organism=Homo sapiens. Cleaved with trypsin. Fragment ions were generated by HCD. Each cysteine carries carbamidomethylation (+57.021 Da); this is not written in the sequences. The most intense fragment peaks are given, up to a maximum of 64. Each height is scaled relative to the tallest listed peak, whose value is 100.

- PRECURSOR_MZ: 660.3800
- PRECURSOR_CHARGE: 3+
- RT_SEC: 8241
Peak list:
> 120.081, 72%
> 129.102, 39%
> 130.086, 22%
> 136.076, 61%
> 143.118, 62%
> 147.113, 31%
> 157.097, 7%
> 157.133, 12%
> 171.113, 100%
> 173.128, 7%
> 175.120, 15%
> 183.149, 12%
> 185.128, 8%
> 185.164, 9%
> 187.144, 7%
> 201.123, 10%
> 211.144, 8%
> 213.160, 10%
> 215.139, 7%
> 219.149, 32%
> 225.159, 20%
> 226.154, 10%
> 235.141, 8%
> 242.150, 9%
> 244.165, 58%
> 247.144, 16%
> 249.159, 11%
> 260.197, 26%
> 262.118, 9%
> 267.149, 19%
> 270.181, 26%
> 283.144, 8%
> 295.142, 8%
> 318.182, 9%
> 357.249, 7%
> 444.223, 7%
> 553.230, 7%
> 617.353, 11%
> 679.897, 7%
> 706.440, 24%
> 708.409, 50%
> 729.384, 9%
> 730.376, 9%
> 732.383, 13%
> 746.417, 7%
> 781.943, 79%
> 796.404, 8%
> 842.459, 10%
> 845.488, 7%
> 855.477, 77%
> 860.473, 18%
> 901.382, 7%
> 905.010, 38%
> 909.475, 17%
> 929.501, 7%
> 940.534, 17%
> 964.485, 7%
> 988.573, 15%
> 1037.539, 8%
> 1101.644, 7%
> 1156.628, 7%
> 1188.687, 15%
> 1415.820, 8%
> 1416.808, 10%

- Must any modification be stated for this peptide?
  Negative.

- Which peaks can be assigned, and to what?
  120.081 is imm F; 129.102 is y1-H2O; 130.086 is y1-NH3; 143.118 is a2; 147.113 is y1; 171.113 is b2; 173.128 is internal LS-CO; 185.164 is internal VL-CO; 201.123 is internal LS; 213.160 is internal VL; 219.149 is internal VF-CO; 247.144 is internal VF; 260.197 is y2; 262.118 is internal FGG; 267.149 is internal FF-CO; 270.181 is b3; 295.142 is internal FF; 318.182 is internal AVF; 617.353 is y5; 679.897 is y12++; 708.409 is y13++; 732.383 is y6; 746.417 is b14++; 781.943 is y14++; 842.459 is y7-H2O; 855.477 is y15++; 860.473 is y7; 905.010 is y16++; 940.534 is y17++; 988.573 is y8; 1101.644 is y9; 1188.687 is y10; 1415.820 is y13

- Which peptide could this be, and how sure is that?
  VAVFFGGLSIKKDEEVLK
Match probability: 90%
Could also be: none close

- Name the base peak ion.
  For m/z 171.113, the assignment is b2: the first 2 residues (VA), charge 1+.